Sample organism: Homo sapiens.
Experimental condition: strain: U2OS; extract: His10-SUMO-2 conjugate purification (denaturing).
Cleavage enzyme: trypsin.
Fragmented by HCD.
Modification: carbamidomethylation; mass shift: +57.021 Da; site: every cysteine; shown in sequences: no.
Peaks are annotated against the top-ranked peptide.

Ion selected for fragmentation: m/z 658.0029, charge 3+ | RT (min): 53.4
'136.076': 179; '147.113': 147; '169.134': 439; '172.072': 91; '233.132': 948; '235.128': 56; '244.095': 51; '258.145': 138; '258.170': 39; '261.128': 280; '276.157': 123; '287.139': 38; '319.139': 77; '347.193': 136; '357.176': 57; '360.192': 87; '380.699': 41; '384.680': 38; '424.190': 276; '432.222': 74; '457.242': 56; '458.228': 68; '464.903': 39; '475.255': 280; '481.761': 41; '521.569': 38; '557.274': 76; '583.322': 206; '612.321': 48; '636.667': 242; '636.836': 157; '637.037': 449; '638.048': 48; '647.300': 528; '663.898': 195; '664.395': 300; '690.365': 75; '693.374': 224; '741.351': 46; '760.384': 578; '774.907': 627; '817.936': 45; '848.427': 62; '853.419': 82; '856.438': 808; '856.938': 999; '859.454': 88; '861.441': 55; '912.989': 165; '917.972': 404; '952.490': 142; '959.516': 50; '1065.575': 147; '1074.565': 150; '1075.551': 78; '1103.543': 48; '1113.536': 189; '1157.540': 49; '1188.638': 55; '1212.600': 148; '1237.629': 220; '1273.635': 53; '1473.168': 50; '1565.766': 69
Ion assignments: y1 147.11 | y2 276.16 | y3 347.19 | y4 475.26 | y6 647.30 | y7 760.38 | y7 2+ 380.70 | y8 859.45 | y11 2+ 636.84 | y12 2+ 693.37 | y13 2+ 774.91 | y15 2+ 912.99 | b2 261.13 | b3 424.19 | b6 856.44 | b8 1113.54 | b8 2+ 557.27 | b9 1212.60 | y2-H2O 258.15 | y4-H2O 457.24 | y4-NH3 458.23 | b3-CH4SO 360.19 | a2 233.13 | p-CH4SO 3+ 636.67 | internal DQ 244.10 | internal QEV 357.18 | immonium Y 136.08
Peptide call: M[Oxidation]LYYLRQEVIGDQAEK
Probability: 99%
Theoretical neutral mass: 1970.9772 Da | Precursor mass error: +4.9 ppm | Cleavages seen: 13 of 15 | Neutral mass: 1970.987 Da | Residues whose order the peaks leave open: Q7-E8, G11-D12